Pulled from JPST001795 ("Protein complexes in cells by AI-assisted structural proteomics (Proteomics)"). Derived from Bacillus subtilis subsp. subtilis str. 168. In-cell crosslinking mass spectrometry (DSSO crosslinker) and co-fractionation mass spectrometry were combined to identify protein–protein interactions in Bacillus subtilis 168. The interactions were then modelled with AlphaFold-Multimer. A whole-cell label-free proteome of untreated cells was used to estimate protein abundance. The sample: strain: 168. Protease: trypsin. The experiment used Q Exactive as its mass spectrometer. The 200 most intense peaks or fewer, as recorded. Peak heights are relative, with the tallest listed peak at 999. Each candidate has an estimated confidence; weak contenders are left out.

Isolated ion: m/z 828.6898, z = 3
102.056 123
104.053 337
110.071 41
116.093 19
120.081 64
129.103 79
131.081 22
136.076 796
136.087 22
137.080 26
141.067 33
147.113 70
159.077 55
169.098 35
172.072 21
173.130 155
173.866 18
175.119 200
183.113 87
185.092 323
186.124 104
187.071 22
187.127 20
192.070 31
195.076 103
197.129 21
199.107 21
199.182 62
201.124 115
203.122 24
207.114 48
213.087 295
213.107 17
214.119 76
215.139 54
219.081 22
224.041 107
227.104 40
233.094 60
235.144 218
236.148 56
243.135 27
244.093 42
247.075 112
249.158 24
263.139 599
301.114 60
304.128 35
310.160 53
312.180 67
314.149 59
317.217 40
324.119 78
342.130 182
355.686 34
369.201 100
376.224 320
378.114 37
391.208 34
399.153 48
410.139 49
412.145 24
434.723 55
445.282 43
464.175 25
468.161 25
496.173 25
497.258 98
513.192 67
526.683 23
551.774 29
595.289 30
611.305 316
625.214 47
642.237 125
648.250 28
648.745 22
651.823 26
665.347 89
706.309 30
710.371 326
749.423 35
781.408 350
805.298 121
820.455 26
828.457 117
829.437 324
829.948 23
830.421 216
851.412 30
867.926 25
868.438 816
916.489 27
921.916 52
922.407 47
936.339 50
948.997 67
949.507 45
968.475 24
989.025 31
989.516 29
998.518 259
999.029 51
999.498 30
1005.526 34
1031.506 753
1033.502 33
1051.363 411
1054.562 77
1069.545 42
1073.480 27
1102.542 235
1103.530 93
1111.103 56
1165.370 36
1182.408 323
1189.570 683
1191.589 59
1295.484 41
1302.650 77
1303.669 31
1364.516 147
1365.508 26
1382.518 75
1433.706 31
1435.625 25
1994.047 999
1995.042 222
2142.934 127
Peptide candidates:
#1 DPEGNEYMDMLSAYSAVNQGHR - highly likely
PTMs: none
Molecular formula: C103H154N30O38S2
Precursor error: -0.2 ppm
Matched intensity: 63%
Cleavages seen: 20 of 21
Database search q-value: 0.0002
Species: Bacillus subtilis
Order not shown by the fragments: D1-P2
Explained peaks:
y1 +R 175.119
y2 +H 312.180
y3 +G 369.201
y4 +Q 497.258
y5 +N 611.305
y6 +V 710.371
y6^2 355.686
y7 +A 781.408
y7^2 391.208
y8 +S 868.438
y8^2 434.723
y9 +Y 1031.506
y10 +A 1102.542
y10^2 551.774
y11 +S 1189.570
y11^2 595.289
y12 +L 1302.650
y12^2 651.823
y13 +M 1433.706
y16^2 +YMD 921.916
y19 +GNE 2142.934
b2 +DP 213.087
b3 +E 342.130
b4 +G 399.153
b5 +N 513.192
b6 +E 642.237
b7 +Y 805.298
b8 +M 936.339
b9 +D 1051.363
b10 +M 1182.408
b11 +L 1295.484
b12 +S 1382.518
y8-NH3 851.412
b2-H2O 195.076
b3-H2O 324.119
b5-NH3 496.173
b6-NH3 625.214
b10-NH3 1165.370
b12-H2O 1364.516
a2 185.092
internal SA-CO 131.081
internal SA-H2O 141.067
internal SA 159.077
internal GN 172.072
internal LS-CO 173.130
internal LS-H2O 183.113
internal VN-CO 186.124
internal EG 187.071
internal PE-CO 199.107
internal LS 201.124
internal VN 214.119
internal MD-CO 219.081
internal PE 227.104
internal NE 244.093
internal MD 247.075
internal EGN 301.114
internal MDM 378.114
internal YMD 410.139
internal GNEY 464.175
imm(E) 102.056
imm(M) 104.053
imm(H) 110.071
imm(Y) 136.076
imm(Y) iso1 137.080
internal VN-CO iso1 187.127
b12-H2O iso1 1365.508